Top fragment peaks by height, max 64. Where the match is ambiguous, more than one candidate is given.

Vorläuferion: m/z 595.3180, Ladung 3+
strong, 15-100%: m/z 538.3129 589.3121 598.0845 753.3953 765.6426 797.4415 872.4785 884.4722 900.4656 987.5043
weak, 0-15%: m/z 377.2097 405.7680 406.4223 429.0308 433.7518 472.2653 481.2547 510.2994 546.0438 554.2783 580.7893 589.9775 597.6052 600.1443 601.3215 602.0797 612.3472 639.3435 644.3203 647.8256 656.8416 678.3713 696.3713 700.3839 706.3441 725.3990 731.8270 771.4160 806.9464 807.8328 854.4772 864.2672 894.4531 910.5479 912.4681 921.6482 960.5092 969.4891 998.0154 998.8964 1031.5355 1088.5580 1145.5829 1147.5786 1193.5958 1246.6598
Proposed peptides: none found
Measured neutral mass: 1782.932 Da

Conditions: The biological material was derived from Pythium sp. PV So7. Experimental condition: strain: Pi-S; material: cell-free culture filtrate; medium: Sabouraud dextrose broth; time: 7 days; treatment: 25 °C (ambient temperature). The digest was prepared with trypsin. Acquired on Bruker Daltonics micrOTOF series.